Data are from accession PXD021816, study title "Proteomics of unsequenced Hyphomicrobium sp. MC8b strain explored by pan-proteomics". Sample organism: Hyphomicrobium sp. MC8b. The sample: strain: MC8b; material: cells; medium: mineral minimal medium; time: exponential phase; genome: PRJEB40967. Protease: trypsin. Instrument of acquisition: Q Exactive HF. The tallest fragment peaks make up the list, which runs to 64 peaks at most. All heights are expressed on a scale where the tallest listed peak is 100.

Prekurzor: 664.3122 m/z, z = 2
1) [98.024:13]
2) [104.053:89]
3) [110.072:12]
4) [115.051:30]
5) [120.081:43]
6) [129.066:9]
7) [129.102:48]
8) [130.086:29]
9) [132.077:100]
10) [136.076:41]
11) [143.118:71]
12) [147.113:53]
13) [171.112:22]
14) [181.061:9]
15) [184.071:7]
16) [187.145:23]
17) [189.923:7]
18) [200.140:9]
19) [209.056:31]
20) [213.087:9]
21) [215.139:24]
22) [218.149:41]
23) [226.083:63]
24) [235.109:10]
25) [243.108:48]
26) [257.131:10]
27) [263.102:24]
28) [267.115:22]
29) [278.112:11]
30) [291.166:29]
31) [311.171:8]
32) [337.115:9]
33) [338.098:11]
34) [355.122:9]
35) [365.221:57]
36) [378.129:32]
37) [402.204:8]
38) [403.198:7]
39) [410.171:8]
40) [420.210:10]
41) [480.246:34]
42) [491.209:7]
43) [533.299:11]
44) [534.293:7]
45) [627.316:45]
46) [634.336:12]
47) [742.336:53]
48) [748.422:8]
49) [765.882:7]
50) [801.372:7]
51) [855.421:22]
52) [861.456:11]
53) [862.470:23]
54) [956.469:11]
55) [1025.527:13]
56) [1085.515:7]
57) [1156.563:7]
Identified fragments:
147.113	y1
218.149	y2
365.221	y3
480.246	y4
627.316	y5
742.336	y6
855.421	y7
956.469	y8
1085.515	y9
243.108	b2
129.102	y1-18
130.086	y1-17
200.140	y2-18
226.083	b2-17
355.122	b3-17
378.129	int DFD
410.171	int FDF
120.081	F immonium
Peptide candidates:
- NQETLDFDFAK [0.99]
PTMs: none
Chemical formula: C59H86N14O21
Theoretical neutral mass: 1326.6092 Da
Bond coverage: 9 of 10
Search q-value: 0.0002
Residues the ladder does not order: N1-Q2